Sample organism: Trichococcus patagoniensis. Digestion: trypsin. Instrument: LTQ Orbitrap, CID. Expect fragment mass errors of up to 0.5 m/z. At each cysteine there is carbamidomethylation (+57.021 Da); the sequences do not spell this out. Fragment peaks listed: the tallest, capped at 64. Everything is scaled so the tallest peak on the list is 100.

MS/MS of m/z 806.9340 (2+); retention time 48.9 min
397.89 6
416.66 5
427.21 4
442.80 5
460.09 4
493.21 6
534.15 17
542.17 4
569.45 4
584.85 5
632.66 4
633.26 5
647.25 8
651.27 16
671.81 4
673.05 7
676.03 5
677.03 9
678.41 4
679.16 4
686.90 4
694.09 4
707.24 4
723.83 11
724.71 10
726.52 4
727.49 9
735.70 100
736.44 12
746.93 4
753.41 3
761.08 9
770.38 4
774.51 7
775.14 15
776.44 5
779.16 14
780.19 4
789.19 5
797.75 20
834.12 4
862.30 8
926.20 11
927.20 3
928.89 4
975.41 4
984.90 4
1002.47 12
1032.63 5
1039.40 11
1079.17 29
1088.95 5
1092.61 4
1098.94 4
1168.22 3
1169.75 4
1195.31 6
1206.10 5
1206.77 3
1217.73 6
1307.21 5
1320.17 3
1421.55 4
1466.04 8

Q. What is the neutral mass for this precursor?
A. 1611.853 Da = 2 × (m/z − 1.00728).

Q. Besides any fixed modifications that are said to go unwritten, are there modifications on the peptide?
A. Yes. To be listed: oxidation on M12.

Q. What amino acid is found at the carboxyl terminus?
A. K = lysine.

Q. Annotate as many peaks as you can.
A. 651.27 [y5], 779.16 [y6 +K], 926.20 [y7 +F], 1039.40 [y8 +L], 677.03 [y11++ +AIE], 834.12 [b7], 797.75 [precursor-H2O++], 780.19 [y6 isotope], 927.20 [y7 isotope]

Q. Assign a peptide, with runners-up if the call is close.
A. EMAIELFKPFLM[Oxidation]K
Estimated confidence: high, 99%

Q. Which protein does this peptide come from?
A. DNA-directed RNA polymerase subunit beta' (rpoC, A0A2T5IJC0), residues 360 to 372.